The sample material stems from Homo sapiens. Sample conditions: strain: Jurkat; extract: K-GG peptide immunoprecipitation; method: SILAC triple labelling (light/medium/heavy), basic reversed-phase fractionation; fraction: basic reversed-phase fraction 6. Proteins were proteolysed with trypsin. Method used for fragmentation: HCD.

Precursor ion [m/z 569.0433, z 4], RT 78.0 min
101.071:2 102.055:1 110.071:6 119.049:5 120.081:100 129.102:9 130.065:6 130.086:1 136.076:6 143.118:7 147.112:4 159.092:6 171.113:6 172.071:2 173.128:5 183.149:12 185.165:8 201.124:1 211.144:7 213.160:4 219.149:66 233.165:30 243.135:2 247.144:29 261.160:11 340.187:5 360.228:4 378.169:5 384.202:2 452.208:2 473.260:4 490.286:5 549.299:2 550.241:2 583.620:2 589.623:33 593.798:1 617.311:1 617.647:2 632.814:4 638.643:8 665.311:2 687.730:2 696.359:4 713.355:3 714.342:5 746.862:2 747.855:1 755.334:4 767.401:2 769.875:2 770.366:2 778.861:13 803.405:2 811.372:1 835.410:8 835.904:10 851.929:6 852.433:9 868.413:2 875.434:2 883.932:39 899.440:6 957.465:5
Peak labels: y1 (147.112), y5 (713.355), y6 (899.440), y9^2 (632.814), y10^2 (714.342), y11^2 (778.861), y12^2 (835.410), y13^2 (883.932), y13^3 (589.623), y14^2 (957.465), y14^3 (638.643), b2 (247.144), b3 (360.228), y1-18 (129.102), y1-17 (130.086), y11-64^2 (746.862), y12-64^2 (803.405), y13-64^2 (851.929), y13-17^2 (875.434), a2 (219.149), int(PI-28) (183.149), int(VI-28) (185.165), int(PI) (211.144), int(VI) (213.160), int(IF-28) (233.165), int(IE) (243.135), int(IF) (261.160), int(PIE) (340.187), int(PIEYHD) (755.334), imm Q (101.071), imm E (102.055), imm H (110.071), imm F (120.081), imm Y (136.076), imm W (159.092), y12^2 iso1 (835.904), y13-64^2 iso1 (852.433)
Possible peptides:
* FVIFPIEYHDIWQM[+15.9949]YKK (confidence 0.99)
Modifications: oxidation on M14
Elemental formula: C112H157N23O26S
Calculated monoisotopic mass: 2272.1391 Da
Intensity explained: 86%
Backbone bonds with an ion: 10 of 16
Species: Homo sapiens